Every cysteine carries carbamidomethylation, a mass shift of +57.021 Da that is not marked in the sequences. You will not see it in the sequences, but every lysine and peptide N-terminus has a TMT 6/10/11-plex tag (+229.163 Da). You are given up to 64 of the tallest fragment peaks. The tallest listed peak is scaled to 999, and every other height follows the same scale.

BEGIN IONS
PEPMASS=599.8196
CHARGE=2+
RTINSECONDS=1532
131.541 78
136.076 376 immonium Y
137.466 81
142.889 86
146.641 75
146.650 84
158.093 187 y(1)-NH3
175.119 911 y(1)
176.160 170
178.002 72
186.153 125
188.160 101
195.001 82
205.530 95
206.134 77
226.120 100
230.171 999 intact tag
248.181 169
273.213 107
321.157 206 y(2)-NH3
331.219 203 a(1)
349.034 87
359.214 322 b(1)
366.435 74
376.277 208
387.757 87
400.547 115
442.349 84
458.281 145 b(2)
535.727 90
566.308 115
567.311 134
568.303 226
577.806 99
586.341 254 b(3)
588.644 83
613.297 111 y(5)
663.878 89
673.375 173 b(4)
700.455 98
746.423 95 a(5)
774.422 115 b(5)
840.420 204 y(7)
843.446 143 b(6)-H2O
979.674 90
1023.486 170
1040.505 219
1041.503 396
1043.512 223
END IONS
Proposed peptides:
* EVQSTSYR, 0.99
Mods: only the fixed ones
Chemical formula: C48[13C]4H84N13[15N]O18
Monoisotopic mass: 1197.6193 Da
Explained intensity: 51%
Bonds covered: 6 of 7
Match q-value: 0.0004
Protein match: Uncharacterized protein C7orf57 homolog (Gm11992, Q5SS90)

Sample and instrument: Taxon: Mus musculus. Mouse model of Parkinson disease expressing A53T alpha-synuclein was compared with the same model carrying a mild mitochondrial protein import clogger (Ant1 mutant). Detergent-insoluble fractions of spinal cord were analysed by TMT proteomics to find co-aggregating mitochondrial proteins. The sample: material: spinal cord, Triton X-100 insoluble fraction; extract: 0.5% Triton X-100 insoluble fraction. Enzyme used for proteolysis: trypsin. The experiment used Orbitrap Fusion Lumos as its mass spectrometer.